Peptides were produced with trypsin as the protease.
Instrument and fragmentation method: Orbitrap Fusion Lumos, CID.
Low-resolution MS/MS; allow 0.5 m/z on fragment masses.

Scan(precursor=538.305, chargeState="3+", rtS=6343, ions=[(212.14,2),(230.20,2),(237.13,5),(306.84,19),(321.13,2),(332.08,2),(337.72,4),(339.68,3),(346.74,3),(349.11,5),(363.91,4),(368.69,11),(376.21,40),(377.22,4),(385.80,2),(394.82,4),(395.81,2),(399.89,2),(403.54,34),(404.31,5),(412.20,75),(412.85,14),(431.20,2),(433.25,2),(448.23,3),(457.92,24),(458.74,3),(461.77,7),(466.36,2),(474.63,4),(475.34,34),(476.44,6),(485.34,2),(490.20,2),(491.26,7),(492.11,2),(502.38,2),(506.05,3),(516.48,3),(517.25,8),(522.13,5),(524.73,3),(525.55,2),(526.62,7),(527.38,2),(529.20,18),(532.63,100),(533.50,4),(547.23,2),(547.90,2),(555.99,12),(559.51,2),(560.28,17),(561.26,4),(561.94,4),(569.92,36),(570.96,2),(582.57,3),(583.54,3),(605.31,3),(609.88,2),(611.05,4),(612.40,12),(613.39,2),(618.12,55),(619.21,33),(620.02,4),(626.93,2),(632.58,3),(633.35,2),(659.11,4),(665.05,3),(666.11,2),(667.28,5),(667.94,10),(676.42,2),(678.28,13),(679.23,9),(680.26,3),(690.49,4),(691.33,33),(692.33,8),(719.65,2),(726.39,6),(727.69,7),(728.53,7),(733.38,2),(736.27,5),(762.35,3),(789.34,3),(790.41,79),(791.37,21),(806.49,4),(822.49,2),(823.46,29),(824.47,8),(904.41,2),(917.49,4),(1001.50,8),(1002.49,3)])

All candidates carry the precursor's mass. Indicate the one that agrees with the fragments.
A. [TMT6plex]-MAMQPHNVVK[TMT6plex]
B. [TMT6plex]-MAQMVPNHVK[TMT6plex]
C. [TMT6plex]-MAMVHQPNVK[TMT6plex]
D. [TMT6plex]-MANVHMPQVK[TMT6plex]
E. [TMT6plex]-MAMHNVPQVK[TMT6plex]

B, namely [TMT6plex]-MAQMVPNHVK[TMT6plex]. b and y ions matched: 9 for A, 17 for B, 8 for C, 6 for D and 8 for E.

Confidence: 99%
Fragment annotation: 532.63 [prec-H2O^3], 790.41 [b5], 412.20 [y5^2], 376.21 [y1], 569.92 [b8^2], 475.34 [y2], 691.33 [b4], 823.46 [y5], 791.37 [b5 M+1], 306.84 [y3^2], 560.28 [b3], 612.40 [y3], 692.33 [b4 M+1], 1001.50 [b7], 824.47 [y5 M+1], 461.77 [y6^2], 476.44 [y2 M+1], 726.39 [y4], 377.22 [y1 M+1], 561.26 [b3 M+1], 1002.49 [b7 M+1], 613.39 [y3 M+1]